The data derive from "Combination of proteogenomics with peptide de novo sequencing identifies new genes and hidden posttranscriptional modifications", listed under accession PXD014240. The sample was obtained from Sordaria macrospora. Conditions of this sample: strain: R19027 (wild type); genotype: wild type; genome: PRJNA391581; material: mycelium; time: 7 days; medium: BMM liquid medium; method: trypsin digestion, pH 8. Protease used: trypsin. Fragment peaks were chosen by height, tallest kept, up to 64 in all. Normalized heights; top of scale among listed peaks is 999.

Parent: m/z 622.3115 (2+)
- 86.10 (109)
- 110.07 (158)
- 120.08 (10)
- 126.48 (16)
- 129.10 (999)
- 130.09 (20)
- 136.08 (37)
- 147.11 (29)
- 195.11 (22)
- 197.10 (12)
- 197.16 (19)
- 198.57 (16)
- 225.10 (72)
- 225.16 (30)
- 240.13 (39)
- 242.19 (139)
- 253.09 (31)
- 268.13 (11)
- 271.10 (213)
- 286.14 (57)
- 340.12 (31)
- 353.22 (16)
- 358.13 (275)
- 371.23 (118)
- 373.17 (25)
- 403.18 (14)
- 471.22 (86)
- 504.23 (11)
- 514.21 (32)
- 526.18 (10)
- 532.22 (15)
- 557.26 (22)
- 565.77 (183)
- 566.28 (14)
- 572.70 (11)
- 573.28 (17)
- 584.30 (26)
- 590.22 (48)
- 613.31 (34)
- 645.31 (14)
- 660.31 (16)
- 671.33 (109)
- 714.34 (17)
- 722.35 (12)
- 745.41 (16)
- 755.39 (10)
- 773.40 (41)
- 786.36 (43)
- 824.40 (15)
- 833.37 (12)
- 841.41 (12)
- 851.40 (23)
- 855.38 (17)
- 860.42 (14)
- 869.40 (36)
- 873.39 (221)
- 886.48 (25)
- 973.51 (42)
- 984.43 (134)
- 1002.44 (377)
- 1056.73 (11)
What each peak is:
ion	m/z
y2 +HD	271.10
y3 +S	358.13
y4 +I	471.22
y5 +L	584.30
y6 +S	671.33
y7 +D	786.36
y8 +S	873.39
y9 +E	1002.44
y10++ +K	565.77
b2 +LK	242.19
b3 +E	371.23
b5 +SD	573.28
b6 +S	660.31
b7 +L	773.40
b8 +I	886.48
b9 +S	973.51
y2-H2O	253.09
y3-H2O	340.12
y8-H2O	855.38
y9-H2O	984.43
y10-NH3++	557.26
b2-NH3	225.16
b3-H2O	353.22
b7-H2O	755.39
a7	745.41
parent-H2O++	613.31
int. SH-CO	197.10
int. SH	225.10
int. SDSL	403.18
imm. L/I	86.10
imm. H	110.07
Shortlist:
* LKESDSLISHD [almost certain, 99%]
PTMs: none; Calculated mass: 1242.6092 Da; Error: -0.6 ppm; Protein match: Vacuolar membrane protein (SMACR_00608, A0A8S8ZP14); Location: 527-537; Protein's organism: Sordaria macrospora; Residues whose order the peaks leave open: H10-D11